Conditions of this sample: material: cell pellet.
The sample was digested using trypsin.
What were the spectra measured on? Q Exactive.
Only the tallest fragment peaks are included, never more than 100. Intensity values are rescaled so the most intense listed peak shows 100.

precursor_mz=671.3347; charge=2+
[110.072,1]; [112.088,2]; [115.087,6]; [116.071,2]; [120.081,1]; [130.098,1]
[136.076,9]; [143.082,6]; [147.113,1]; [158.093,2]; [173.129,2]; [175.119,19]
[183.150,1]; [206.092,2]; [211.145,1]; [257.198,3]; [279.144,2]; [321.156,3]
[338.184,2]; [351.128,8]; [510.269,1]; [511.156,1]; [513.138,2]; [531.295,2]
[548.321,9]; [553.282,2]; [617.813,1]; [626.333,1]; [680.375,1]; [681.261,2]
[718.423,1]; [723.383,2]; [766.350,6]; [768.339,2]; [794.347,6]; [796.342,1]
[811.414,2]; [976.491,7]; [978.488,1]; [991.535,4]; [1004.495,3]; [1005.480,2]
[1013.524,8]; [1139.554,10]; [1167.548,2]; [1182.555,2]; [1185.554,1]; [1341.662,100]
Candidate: AAADC(+57.02)IGIPLYR with a sodium ion in place of a proton (+21.982 Da) (unlocalised)
Confidence: 90%
Next best: none
Source protein: Enolase (eno, A0AAE6M6D2)
Ions assigned: imm(R-17) (112.09) | a2 (115.09) | imm(Y) (136.08) | b2 (143.08) | y1-17 (158.09) | y1 (175.12) | y2-17 (321.16) | y2 (338.18) | b4 (351.13) | b5 (511.16) | y4-17 (531.30) | y4 (548.32) | b7 (681.26) | y6 (718.42) | a8 (766.35) | b8 (794.35) | a10 (976.49) | y8 (991.54) | b10 (1004.50) | a11 (1139.55) | b11 (1167.55) | y10-17 (1182.56) | prec (1341.66)